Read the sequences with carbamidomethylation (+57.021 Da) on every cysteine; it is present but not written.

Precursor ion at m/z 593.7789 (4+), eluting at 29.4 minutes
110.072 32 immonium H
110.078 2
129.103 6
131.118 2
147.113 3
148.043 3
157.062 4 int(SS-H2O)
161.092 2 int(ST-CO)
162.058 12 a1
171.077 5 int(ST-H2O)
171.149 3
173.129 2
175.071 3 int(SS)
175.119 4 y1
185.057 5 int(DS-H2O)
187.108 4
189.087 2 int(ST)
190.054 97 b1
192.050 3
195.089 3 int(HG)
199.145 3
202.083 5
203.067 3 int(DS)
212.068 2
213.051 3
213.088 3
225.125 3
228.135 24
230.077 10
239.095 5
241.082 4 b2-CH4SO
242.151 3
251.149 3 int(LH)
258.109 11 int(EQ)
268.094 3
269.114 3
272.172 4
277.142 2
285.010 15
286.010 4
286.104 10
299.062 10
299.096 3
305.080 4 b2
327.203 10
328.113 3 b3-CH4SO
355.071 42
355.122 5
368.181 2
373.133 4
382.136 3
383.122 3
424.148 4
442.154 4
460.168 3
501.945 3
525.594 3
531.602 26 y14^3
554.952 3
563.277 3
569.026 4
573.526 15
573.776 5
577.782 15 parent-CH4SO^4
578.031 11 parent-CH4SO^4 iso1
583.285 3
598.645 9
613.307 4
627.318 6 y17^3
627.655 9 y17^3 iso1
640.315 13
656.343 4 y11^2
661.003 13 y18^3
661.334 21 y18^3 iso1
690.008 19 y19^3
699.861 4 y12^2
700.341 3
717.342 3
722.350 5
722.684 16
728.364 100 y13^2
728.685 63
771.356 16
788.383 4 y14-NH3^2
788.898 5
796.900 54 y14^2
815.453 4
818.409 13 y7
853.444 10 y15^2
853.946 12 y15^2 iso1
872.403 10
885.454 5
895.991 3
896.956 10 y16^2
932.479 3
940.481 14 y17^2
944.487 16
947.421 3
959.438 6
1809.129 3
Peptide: (ac)-M(ox)DSTSSLHGSSLHRPSTEQTR [0.99]
Mods: acetylation on the N-terminus and oxidation on M1
Precursor error: +1.8 ppm
Intensity explained: 55%
Backbone bonds with an ion: 12 of 20
Protein: Protein FAM131B (FAM131B, Q86XD5)
Protein positions: 1-21
Protein's organism: Homo sapiens
Order not shown by the fragments: S11-R14, P15-T20

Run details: Organism of origin: Homo sapiens. For digestion, trypsin was used. Tandem mass spectra were obtained by HCD.